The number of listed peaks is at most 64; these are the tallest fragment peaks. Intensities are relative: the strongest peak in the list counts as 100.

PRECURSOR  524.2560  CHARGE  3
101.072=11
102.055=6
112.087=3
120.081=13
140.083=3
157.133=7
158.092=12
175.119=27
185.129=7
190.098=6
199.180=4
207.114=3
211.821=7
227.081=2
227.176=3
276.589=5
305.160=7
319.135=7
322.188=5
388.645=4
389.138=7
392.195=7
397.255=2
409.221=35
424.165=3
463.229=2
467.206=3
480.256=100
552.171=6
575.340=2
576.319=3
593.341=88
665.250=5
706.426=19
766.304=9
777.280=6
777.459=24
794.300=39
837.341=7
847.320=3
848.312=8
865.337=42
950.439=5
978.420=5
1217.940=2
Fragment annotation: 101.072 a1; 102.055 imm(E); 112.087 imm(R-NH3); 120.081 imm(F); 157.133 internal-AI-CO; 158.092 a2; 175.119 y1; 185.129 internal-AI; 199.180 internal-IL-CO; 227.176 internal-IL; 305.160 y2-NH3; 322.188 y2; 392.195 y3-NH3; 409.221 y3; 463.229 y4-NH3; 480.256 y4; 552.171 b5; 576.319 y5-NH3; 593.341 y5; 706.426 y6; 766.304 a7; 777.280 b7-NH3; 777.459 y7; 794.300 b7; 837.341 a8; 847.320 b8-H2O; 848.312 b8-NH3; 865.337 b8; 978.420 b9
Best candidate: QGAEQIEAILASFR with a calcium ion in place of two protons (+37.947 Da) (unlocalised)
Confidence: high
Source protein: Phosphoglucomutase (pgcA, P18159)
Neutral mass: 1569.746 Da

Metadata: The biological material was derived from Bacillus subtilis subsp. subtilis str. 168. The proteins had been digested by trypsin. For these measurements the instrument was Q Exactive.